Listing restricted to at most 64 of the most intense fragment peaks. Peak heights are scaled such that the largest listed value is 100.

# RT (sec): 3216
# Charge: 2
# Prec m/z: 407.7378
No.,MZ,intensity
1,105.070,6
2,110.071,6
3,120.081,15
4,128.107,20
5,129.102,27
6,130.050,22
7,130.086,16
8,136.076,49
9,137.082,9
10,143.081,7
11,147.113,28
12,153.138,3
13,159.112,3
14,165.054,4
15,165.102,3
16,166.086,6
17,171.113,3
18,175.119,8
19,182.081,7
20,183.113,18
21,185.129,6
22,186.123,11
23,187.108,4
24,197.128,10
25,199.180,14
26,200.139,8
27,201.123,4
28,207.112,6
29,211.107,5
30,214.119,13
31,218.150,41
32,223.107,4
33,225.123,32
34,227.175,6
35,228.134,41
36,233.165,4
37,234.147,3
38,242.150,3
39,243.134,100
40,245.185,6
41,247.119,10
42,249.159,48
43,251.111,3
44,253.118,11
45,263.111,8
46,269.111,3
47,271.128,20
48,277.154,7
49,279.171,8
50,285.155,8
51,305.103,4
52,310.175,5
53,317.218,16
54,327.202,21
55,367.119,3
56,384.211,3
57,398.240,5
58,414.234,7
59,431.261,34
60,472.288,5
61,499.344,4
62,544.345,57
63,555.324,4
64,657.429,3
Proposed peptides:
  [+42.0106]-DLINVAK (85%)
Monoisotopic mass: 813.4596 Da | Explained intensity: 59% | Cleavages seen: 6 of 6 | Protein: rRNA 2'-O-methyltransferase fibrillarin (Fib, Q9W1V3) | Observed mass: 813.461 Da
Matched peaks: y1-H2O+ at 129.10, a1+ at 130.05, y1-NH3+ at 130.09, y1+ at 147.11, VA internal at 171.11, NV-CO internal at 186.12, LI-CO internal at 199.18, y2-H2O+ at 200.14, y2-NH3+ at 201.12, NV internal at 214.12, y2+ at 218.15, LI internal at 227.18, IN internal at 228.13, a2+ at 243.13, b2-H2O+ at 253.12, b2+ at 271.13, NVA internal at 285.16, y3+ at 317.22, INV internal at 327.20, b3+ at 384.21, INVA internal at 398.24, y4-NH3+ at 414.23, y4+ at 431.26, y5+ at 544.35, y6+ at 657.43

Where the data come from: The biological material was derived from Drosophila melanogaster. Peptides were produced with trypsin as the protease. Tandem mass spectra were obtained on Q Exactive by means of HCD fragmentation.